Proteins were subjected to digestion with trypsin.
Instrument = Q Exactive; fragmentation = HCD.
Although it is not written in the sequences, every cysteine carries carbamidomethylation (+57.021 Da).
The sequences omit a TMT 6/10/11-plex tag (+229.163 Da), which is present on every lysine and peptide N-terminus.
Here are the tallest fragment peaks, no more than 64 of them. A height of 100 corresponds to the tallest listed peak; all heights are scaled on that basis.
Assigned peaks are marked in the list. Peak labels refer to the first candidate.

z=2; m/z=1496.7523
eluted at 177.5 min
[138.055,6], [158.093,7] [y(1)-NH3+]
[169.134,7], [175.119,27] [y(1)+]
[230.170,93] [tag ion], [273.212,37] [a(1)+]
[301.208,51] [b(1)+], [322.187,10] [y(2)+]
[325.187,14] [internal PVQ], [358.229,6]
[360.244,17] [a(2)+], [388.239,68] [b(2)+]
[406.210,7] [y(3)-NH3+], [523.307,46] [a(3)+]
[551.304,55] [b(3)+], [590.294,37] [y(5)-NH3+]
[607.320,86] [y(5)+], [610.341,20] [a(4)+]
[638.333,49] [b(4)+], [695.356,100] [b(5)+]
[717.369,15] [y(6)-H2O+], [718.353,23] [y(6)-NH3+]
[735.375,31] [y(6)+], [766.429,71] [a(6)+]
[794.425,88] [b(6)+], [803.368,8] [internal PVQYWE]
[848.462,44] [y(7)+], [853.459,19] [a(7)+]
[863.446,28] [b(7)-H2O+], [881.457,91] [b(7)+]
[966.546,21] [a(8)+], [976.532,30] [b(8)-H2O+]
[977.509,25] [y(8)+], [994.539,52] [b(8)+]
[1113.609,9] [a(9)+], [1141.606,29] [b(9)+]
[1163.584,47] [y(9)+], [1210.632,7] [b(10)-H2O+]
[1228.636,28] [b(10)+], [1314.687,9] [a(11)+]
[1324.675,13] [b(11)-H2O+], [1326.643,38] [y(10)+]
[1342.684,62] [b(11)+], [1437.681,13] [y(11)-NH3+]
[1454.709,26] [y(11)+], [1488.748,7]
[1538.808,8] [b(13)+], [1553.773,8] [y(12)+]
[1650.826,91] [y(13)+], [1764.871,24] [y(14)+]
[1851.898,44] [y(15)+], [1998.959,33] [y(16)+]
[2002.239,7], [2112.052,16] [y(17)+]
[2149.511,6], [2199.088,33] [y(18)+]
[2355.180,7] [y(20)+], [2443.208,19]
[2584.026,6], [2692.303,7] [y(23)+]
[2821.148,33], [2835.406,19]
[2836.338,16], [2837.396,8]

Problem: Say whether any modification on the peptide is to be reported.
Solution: No reportable modification.

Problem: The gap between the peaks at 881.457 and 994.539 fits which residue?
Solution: The difference is 113.082, which corresponds to leucine or isoleucine (L/I), residue mass 113.084.

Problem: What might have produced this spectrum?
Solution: ASYSGVSLFSNPVQYWEIQPSTFR - 0.99